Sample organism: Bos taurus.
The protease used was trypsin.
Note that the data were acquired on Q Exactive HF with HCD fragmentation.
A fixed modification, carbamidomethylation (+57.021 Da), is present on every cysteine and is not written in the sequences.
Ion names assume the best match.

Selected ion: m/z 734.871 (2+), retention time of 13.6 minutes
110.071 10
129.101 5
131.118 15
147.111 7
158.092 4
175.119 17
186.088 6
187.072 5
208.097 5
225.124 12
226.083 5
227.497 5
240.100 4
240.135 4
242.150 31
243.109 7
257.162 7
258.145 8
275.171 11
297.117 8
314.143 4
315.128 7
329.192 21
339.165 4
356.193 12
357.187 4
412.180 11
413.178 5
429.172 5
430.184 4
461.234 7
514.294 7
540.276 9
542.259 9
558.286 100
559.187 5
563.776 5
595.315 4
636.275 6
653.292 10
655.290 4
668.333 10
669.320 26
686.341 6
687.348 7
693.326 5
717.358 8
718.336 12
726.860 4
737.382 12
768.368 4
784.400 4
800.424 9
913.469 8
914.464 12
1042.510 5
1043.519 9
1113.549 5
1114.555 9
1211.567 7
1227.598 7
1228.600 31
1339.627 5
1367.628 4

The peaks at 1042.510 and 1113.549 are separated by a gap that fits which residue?
The spacing of 71.039 matches alanine (A), whose residue mass is 71.037.

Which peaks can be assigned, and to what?
m/z 147.111: y1
m/z 275.171: y2
m/z 461.234: y4
m/z 558.286: y5
m/z 686.341: y6
m/z 913.469: y8
m/z 1042.510: y9
m/z 1113.549: y10
m/z 1227.598: y11
m/z 242.150: b2
m/z 356.193: b3
m/z 129.101: y1-H2O
m/z 257.162: y2-H2O
m/z 258.145: y2-NH3
m/z 540.276: y5-H2O
m/z 668.333: y6-H2O
m/z 669.320: y6-NH3
m/z 225.124: b2-NH3
m/z 339.165: b3-NH3
m/z 653.292: b6-NH3
m/z 158.092: int(NA-CO)
m/z 186.088: int(NA)
m/z 187.072: int(GE)
m/z 243.109: int(QN)
m/z 297.117: int(NAE-H2O)
m/z 314.143: int(QNA)
m/z 315.128: int(NAE)
m/z 412.180: int(QPGE)
m/z 429.172: int(NAEN)

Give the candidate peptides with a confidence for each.
IQNAENIQPGEQK (prob. 0.99)

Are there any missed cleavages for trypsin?
Missed sites: 0.

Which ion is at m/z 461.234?
Peak at m/z 461.234, assigned y4: the last 4 residues (GEQK), charge 1+.

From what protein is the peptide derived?
Eukaryotic translation initiation factor 4 gamma 1 (EIF4G1, F1MX04), residues 588 to 600.

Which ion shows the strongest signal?
The ion at m/z 558.286 is y5, corresponding to the last 5 residues (PGEQK), charge 1+.